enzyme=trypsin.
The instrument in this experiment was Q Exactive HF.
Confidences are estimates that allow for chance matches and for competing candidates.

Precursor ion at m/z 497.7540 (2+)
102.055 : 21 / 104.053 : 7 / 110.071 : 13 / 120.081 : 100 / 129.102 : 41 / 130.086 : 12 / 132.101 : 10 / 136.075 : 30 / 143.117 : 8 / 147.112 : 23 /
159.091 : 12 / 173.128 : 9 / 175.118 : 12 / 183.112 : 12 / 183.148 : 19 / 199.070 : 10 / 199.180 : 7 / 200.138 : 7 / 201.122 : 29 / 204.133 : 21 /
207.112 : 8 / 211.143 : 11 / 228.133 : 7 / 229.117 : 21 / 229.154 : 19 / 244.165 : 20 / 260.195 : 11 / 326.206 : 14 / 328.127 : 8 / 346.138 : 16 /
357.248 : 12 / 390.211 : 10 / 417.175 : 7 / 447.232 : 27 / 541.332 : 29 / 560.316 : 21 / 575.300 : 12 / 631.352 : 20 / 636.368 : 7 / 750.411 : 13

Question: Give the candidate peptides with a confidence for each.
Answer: ESFALGWGK - very high, 99%

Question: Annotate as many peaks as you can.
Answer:
F immonium 120.081
y1-H2O+ 129.102
y4+ 447.232
y1+ 147.112
y5+ 560.316
y2+ 204.133
a1+ 102.055
y6+ 631.352
b3-H2O+ 346.138
y1-NH3+ 130.086
W immonium 159.091
y3+ 390.211
b2-H2O+ 199.070
b4-H2O+ 417.175

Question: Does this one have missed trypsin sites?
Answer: Zero missed sites.

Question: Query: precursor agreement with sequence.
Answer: The error is +1.5 ppm relative to the theoretical m/z of 497.7533.

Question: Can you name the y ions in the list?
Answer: y1, y2, y3, y4, y5 and y6.

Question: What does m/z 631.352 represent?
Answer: It is y6+ at m/z 631.352: the last 6 residues (ALGWGK), charge 1+.